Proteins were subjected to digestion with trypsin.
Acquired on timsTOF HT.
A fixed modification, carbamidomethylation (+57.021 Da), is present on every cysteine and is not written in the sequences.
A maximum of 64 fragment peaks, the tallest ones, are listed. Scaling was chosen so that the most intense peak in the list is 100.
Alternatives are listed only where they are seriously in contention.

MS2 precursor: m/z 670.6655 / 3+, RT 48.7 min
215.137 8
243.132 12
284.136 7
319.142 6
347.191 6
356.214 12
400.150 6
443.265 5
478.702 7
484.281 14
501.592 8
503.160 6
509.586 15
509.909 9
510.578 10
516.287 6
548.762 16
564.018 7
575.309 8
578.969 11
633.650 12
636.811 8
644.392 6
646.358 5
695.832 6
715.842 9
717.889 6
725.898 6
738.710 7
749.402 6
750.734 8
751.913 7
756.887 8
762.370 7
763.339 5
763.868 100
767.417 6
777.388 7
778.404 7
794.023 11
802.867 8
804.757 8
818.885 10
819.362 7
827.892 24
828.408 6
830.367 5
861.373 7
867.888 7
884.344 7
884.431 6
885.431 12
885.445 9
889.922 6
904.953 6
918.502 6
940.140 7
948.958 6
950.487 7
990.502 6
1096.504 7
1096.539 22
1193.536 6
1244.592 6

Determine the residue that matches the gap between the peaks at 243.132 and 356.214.
A gap of 113.082 fits leucine or isoleucine (L/I), residue mass 113.084.

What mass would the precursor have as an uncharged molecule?
By the relation M = (m/z − 1.00728) × 3, M is 2008.975 Da.

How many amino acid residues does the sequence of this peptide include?
17 amino acid residues.

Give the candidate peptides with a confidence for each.
LEIQPWFPHSAEEVEAK (99%)

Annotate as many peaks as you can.
  347.19 y3
  575.31 y5
  1096.54 y10
  548.76 y10++
  763.87 y13++
  827.89 y14++
  884.43 y15++
  948.96 y16++
  243.13 b2
  356.21 b3
  484.28 b4
  767.42 b6
  818.89 y14-H2O++
  749.40 b6-H2O
  215.14 a2
  284.14 internal PW

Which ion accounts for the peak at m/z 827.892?
Identity of m/z 827.892: y14++ - the last 14 residues (QPWFPHSAEEVEAK), charge 2+.

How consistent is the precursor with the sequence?
The m/z calculates to 670.6704, so the error is -7.3 ppm.